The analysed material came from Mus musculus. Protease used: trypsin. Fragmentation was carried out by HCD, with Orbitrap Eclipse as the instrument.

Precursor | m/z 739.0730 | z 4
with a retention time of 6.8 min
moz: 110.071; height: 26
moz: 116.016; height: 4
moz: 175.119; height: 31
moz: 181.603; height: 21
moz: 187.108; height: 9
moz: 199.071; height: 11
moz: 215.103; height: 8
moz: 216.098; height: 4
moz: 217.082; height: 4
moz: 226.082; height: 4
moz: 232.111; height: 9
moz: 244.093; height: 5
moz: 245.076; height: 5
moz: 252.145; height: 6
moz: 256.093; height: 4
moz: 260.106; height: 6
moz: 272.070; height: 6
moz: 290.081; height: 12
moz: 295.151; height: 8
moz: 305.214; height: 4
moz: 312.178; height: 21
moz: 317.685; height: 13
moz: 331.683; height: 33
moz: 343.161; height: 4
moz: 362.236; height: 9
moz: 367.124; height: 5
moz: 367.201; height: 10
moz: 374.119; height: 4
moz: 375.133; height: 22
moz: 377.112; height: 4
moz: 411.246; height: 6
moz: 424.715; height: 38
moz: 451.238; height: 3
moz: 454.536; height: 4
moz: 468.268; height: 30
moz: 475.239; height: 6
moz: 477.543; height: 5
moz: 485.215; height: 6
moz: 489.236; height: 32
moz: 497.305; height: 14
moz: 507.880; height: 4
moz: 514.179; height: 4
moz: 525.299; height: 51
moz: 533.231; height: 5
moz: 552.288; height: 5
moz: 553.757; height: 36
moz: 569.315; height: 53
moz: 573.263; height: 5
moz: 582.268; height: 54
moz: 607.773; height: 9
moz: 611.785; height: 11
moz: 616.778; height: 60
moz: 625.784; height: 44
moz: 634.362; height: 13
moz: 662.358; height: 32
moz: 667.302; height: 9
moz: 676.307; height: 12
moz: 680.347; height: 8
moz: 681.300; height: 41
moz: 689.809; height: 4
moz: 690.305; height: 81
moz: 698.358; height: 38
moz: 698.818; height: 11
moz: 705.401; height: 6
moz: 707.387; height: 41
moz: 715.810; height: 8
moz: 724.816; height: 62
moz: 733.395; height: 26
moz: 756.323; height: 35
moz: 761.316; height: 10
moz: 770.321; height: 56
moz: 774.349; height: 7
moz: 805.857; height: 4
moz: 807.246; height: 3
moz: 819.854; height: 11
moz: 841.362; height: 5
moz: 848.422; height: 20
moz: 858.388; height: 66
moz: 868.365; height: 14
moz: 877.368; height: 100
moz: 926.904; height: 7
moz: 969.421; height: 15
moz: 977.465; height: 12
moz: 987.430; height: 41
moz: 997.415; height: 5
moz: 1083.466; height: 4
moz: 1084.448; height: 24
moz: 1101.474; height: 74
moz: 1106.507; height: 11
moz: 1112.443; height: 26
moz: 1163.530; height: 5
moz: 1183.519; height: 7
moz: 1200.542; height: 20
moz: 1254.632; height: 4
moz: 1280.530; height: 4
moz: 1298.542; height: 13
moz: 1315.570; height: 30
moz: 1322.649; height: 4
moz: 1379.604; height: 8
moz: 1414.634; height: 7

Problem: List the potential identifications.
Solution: [TMTpro]-GYHAN[Deamidated]EEGSEC[Carbamidomethyl]VDVNEC[Carbamidomethyl]ETGVHR
Confidence in the match: near certain

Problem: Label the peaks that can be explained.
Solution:
| m/z | ion |
|---|---|
| 175.119 | y1 |
| 312.178 | y2 |
| 411.246 | y3 |
| 468.268 | y4 |
| 569.315 | y5 |
| 698.358 | y6 |
| 858.388 | y7 |
| 987.430 | y8 |
| 1101.474 | y9 |
| 1200.542 | y10 |
| 1315.570 | y11 |
| 1414.634 | y12 |
| 362.236 | b1 |
| 525.299 | b2 |
| 662.358 | b3 |
| 331.683 | b3++ |
| 733.395 | b4 |
| 367.201 | b4++ |
| 848.422 | b5 |
| 424.715 | b5++ |
| 977.465 | b6 |
| 489.236 | b6++ |
| 1106.507 | b7 |
| 553.757 | b7++ |
| 1163.530 | b8 |
| 582.268 | b8++ |
| 625.784 | b9++ |
| 1379.604 | b10 |
| 690.305 | b10++ |
| 770.321 | b11++ |
| 819.854 | b12++ |
| 877.368 | b13++ |
| 926.904 | b14++ |
| 295.151 | y2-NH3 |
| 451.238 | y4-NH3 |
| 552.288 | y5-NH3 |
| 680.347 | y6-H2O |
| 841.362 | y7-NH3 |
| 969.421 | y8-H2O |
| 485.215 | y8-H2O++ |
| 1083.466 | y9-H2O |
| 1084.448 | y9-NH3 |
| 1183.519 | y10-NH3 |
| 1298.542 | y11-NH3 |
| 698.818 | y12-H2O++ |
| 573.263 | b8-H2O++ |
| 616.778 | b9-H2O++ |
| 681.300 | b10-H2O++ |
| 761.316 | b11-H2O++ |
| 868.365 | b13-H2O++ |
| 497.305 | a2 |
| 634.362 | a3 |
| 705.401 | a4 |
| 187.108 | internal VD-CO |
| 199.071 | internal SE-H2O |
| 215.103 | internal VD |
| 216.098 | internal NE-CO |
| 217.082 | internal SE |
| 226.082 | internal NE-H2O |
| 232.111 | internal C[Carbamidomethyl]V-CO |
| 244.093 | internal NE |
| 245.076 | internal N[Deamidated]E |
| 260.106 | internal C[Carbamidomethyl]V |
| 272.070 | internal EC[Carbamidomethyl]-H2O |
| 290.081 | internal EC[Carbamidomethyl] |
| 343.161 | internal VNE |
| 374.119 | internal N[Deamidated]EE |
| 375.133 | internal C[Carbamidomethyl]VD |
| 377.112 | internal SEC[Carbamidomethyl] |
| 110.071 | immonium H |
| 305.214 | tag ion |

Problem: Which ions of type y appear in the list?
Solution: y1, y2, y3, y4, y5, y6, y7, y8, y9, y10, y11 and y12.